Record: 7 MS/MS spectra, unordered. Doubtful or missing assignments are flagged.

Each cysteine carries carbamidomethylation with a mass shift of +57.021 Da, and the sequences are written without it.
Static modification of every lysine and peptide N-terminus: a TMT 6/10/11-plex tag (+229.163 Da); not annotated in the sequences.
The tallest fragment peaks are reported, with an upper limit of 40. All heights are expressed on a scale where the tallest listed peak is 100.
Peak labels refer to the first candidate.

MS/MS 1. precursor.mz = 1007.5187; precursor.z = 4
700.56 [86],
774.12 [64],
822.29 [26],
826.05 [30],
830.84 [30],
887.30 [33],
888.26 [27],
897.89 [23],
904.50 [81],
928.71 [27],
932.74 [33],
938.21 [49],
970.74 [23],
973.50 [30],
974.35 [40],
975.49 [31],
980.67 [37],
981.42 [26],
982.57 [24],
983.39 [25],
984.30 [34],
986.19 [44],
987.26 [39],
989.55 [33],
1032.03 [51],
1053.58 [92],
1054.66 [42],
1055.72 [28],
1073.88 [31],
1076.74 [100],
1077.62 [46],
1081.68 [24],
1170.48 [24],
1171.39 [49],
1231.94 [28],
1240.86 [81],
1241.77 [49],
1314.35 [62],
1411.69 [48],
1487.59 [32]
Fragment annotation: 904.50 -> y6 | 700.56 -> y11(2+) | 774.12 -> y12(2+) +F | 938.21 -> y15(2+) +TNI | 973.50 -> y16(2+) +A | 1073.88 -> y18(2+) +SI | 1487.59 -> y26(2+) | 822.29 -> b6 | 1053.58 -> b8 +CA | 1411.69 -> b11 +PFN | 826.05 -> b14(2+) +PAA | 984.30 -> b17(2+) +TES | 1240.86 -> b22(2+) | 1314.35 -> b23(2+) +F | 1032.03 -> b18-H2O(2+) | 1231.94 -> b22-H2O(2+) | 1076.74 -> b19(2+) or y8 | 1054.66 -> b8 M+1
Plausible peptides:
* SGAYITCAPFNPAATESIATNIFPLLGDPTSENK selected as M+1 [0.85]
Modifications: only the fixed ones | Cleavages seen: 11 of 33 | Protein: Reticulon-4 (RTN4, Q9NQC3) | Protein's organism: Homo sapiens | Residues the ladder does not order: S1-T6, C7-A8, P9-N11, P12-A14, T15-E16, T20-I22, P24-D28, P29-K34

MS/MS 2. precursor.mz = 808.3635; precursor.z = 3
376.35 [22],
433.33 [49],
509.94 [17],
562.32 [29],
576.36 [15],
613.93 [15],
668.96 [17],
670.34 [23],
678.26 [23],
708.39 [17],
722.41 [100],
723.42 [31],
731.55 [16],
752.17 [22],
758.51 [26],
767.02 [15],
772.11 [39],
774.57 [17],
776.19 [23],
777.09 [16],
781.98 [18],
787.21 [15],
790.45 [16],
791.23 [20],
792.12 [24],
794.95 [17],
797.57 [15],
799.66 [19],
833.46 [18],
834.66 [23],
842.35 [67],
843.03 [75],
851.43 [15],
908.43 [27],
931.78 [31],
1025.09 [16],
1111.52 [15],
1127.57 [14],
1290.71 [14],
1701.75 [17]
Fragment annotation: 376.35 -> y1 +K | 433.33 -> y2 +G | 562.32 -> y3 +E | 722.41 -> y4 +C | 908.43 -> y6 +SV | 576.36 -> b3 +CSV | 1127.57 -> b7 | 678.26 -> b9(2+) +DL | 758.51 -> b10(2+) +C | 1701.75 -> b12 +SV | 851.43 -> b12(2+) | 931.78 -> b13(2+) +C | 842.35 -> b12-H2O(2+) | 708.39 -> a4 | 723.42 -> y4 M+1
Plausible peptides:
* CSVCP[Oxidation]DYDLCSVCEGK [0.30]

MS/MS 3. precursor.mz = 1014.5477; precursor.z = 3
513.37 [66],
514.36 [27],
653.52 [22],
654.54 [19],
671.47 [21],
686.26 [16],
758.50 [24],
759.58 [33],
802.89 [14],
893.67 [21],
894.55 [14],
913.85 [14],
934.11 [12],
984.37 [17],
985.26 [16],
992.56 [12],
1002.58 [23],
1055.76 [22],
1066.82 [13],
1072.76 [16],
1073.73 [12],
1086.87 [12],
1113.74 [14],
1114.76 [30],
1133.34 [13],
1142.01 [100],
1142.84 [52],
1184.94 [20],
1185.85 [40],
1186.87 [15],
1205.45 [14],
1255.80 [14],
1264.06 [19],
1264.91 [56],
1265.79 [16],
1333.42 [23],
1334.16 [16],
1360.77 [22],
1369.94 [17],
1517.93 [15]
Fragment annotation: 513.37 -> y4 | 671.47 -> y6 +GT | 758.50 -> y7 +S | 1072.76 -> y10 +SQV | 1114.76 -> y21(2+) | 1113.74 -> b8 | 1517.93 -> b12 | 759.58 -> b12(2+) | 802.89 -> b13(2+) +S | 1142.01 -> b19(2+) | 1264.06 -> b22(2+) +SGT | 653.52 -> y6-H2O | 514.36 -> y4 M+1 | 1073.73 -> y10 M+1
Plausible peptides:
* QIEVLTTVAN[Deamidated]AFSSLYSQVSGTPLQR selected as M+2 [0.50]
* Q[Deamidated]IEVLTTVANAFSSLYSQVSGTPLQR selected as M+2 [0.30]

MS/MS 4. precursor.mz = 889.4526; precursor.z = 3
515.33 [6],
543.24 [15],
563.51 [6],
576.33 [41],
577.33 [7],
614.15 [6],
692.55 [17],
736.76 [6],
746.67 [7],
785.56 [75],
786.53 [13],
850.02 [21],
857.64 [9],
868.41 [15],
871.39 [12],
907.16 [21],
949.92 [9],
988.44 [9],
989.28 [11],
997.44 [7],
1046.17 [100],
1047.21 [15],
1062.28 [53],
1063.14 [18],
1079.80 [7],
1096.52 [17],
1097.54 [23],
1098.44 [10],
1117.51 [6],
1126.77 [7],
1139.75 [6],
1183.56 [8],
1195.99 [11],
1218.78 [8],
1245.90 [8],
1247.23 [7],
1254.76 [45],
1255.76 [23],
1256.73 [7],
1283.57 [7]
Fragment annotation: 576.33 -> y5 | 1097.54 -> y9 | 1283.57 -> y11 +AD | 949.92 -> y14(2+) +KEE | 1062.28 -> y16(2+) +PQ | 1183.56 -> y18(2+) +IE | 543.24 -> b3 +AIE | 563.51 -> b6(2+) +PQK | 1254.76 -> b7 +E | 692.55 -> b8(2+) +E | 785.56 -> b10(2+) +AD | 850.02 -> b11(2+) +E | 907.16 -> b12(2+) +N | 988.44 -> b13(2+) +Y | 1046.17 -> b14(2+) +N[Deamidated] | 1195.99 -> b17(2+) +SVN | 515.33 -> a3 | 577.33 -> y5 M+1 | 1098.44 -> y9 M+1 | 1255.76 -> b7 M+1
Plausible peptides:
* AIEPQKEEADENYN[Deamidated]SVNTR [0.90]
Modifications: deamidation on N14 | Cleavages seen: 12 of 18 | Protein: Syntaxin-4 (STX4, Q12846) | Protein's organism: Homo sapiens | Residues the ladder does not order: I2-E3, P4-Q5, A9-D10, S15-N17, T18-R19

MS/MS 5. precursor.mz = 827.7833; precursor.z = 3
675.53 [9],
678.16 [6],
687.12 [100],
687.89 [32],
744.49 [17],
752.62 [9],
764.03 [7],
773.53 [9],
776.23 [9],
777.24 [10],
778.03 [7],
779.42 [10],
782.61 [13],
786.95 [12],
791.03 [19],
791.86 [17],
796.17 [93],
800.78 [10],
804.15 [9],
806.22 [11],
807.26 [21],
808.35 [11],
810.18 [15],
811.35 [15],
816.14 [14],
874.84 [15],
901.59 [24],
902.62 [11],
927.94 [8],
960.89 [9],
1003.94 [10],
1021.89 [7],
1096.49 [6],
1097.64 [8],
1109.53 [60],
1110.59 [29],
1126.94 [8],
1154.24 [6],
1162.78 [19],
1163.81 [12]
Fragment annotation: 675.53 -> y4 | 901.59 -> y6 +PE | 687.12 -> y8(2+) +NK | 744.49 -> y9(2+) +N[Deamidated] | 1109.53 -> b7 | 791.03 -> b9(2+) +NK | 1003.94 -> b13(2+) | 678.16 -> y8-H2O(2+) | 902.62 -> y6 M+1 | 1110.59 -> b7 M+1
Plausible peptides:
* SCFQQNN[Deamidated]NKPEISVK [0.85]
* SCFQQNNN[Deamidated]KPEISVK [0.05]
Modifications: deamidation on N7 | Cleavages seen: 5 of 14 | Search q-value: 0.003 | Protein: Utrophin (UTRN, P46939) | Protein's organism: Homo sapiens | Residues the ladder does not order: S1-N6, N8-K9, P10-E11, I12-S13, V14-K15

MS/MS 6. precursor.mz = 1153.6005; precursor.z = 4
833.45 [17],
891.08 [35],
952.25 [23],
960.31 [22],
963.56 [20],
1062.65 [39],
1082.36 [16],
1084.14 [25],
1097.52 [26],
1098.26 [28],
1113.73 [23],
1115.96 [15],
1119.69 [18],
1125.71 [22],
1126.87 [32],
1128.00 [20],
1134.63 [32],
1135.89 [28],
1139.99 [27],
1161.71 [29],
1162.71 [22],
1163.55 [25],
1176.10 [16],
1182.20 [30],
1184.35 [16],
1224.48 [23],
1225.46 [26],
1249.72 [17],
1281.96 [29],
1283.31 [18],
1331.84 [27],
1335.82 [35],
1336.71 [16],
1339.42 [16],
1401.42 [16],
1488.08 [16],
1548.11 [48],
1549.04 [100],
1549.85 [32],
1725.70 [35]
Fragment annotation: 1126.87 -> y9 | 1249.72 -> y20(2+) | 1335.82 -> y22(2+) +GD | 891.08 -> y22(3+) | 1725.70 -> y29(2+) | 963.56 -> b7 | 1062.65 -> b8 +V | 1161.71 -> b9 +V | 1119.69 -> b28(3+) | 1224.48 -> b31(3+) +EGE | 1281.96 -> b33(3+) +GD | 1339.42 -> b35(3+) +AT | 1548.11 -> b25-H2O(2+) | 1128.00 -> y9 M+1 | 1162.71 -> b9 M+1
Plausible peptides:
* GEELFTGVVPILVELDGDVN[Deamidated]GHKFSVSGEGEGDATYGK selected as M+1 [0.55]

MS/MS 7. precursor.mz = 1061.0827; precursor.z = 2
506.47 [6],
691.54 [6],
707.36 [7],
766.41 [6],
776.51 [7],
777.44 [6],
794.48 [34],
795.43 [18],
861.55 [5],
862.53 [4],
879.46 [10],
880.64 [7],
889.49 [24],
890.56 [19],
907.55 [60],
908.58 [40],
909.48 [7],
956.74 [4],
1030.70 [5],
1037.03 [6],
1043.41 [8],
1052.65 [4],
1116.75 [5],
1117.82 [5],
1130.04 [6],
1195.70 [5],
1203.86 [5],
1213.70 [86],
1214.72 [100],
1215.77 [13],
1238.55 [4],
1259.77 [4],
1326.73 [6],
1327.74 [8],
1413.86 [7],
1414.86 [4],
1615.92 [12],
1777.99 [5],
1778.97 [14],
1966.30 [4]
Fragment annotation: 691.54 -> y7 | 861.55 -> y9 +AV | 1116.75 -> y12 +PSA | 1213.70 -> y13 +P | 1326.73 -> y14 +L | 1413.86 -> y15 +S | 1777.99 -> y18 +YSN | 506.47 -> b2 +IY | 794.48 -> b5 +SNS | 907.55 -> b6 +L | 1259.77 -> b10 | 1195.70 -> y13-H2O | 776.51 -> b5-H2O | 766.41 -> a5 | 879.46 -> a6 | 889.49 -> b6-H2O or y18(2+) | 795.43 -> b5 M+1 | 908.58 -> b6 M+1 | 1117.82 -> y12 M+1 | 1414.86 -> y15 M+1
Plausible peptides:
* IYSNSLPPSAAVAASSSLR selected as M+1 [0.90]
Modifications: only the fixed ones | Cleavages seen: 8 of 18 | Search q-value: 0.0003 | Protein: Inner nuclear membrane protein Man1 (LEMD3, Q9Y2U8) | Protein's organism: Homo sapiens | Residues the ladder does not order: S3-N4, P8-A10, A11-V12, A13-R19

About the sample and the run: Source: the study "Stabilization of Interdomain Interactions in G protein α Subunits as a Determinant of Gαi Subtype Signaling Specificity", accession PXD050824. Sample origin: Homo sapiens. Enzyme: trypsin. The spectra come from Orbitrap Fusion, and fragmentation was by CID. Fragment m/z values are accurate only to about 0.5.